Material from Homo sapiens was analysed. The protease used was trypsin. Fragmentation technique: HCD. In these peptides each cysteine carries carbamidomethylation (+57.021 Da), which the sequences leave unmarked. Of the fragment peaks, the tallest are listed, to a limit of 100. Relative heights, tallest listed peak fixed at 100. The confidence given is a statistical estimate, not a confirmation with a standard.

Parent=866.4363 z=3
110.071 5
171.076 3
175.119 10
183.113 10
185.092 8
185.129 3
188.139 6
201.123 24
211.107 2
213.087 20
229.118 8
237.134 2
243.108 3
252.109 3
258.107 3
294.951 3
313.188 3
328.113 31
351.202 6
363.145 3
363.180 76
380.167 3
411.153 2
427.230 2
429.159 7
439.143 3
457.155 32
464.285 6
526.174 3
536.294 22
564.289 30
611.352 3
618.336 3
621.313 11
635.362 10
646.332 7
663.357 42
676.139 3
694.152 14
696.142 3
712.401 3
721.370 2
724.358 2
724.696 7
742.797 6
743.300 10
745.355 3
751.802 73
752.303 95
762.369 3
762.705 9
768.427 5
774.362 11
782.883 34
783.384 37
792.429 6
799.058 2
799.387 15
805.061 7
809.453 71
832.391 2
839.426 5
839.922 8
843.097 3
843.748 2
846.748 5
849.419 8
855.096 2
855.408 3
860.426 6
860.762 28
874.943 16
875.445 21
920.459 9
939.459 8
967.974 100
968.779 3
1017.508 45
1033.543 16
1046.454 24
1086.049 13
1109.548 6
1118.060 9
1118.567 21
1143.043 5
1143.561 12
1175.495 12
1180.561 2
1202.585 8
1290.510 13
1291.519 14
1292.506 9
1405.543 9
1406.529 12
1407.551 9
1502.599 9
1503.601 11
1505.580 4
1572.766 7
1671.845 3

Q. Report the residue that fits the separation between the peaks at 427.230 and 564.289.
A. Gap of 137.059 observed, consistent with residue mass 137.059 for histidine (H).

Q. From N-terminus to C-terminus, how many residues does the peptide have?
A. The peptide has 23 residues.

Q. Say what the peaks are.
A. [(175.119, "y1"), (363.180, "y3"), (621.313, "y10++"), (782.883, "y13++"), (839.426, "y14++"), (874.943, "y15++"), (939.459, "y16++"), (967.974, "y17++"), (1017.508, "y18++"), (1086.049, "y19++"), (805.061, "y21+++"), (185.129, "b2"), (313.188, "b3"), (427.230, "b4"), (564.289, "b5"), (663.357, "b6"), (849.419, "b8"), (920.459, "b9"), (1033.543, "b10"), (1118.060, "b20++"), (774.362, "y13-NH3++"), (646.332, "b6-NH3"), (832.391, "b8-NH3"), (1109.548, "b20-NH3++"), (536.294, "a5"), (635.362, "a6"), (860.426, "prec-H2O+++"), (860.762, "prec-NH3+++"), (258.107, "int GEA"), (380.167, "int QNH"), (110.071, "Imm-H"), (783.384, "y13++ isotope"), (839.922, "y14++ isotope"), (875.445, "y15++ isotope"), (1118.567, "b20++ isotope")]

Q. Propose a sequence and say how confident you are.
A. ALQNHVGEALPPEMVTRLYDGMR
Assignment confidence: 0.99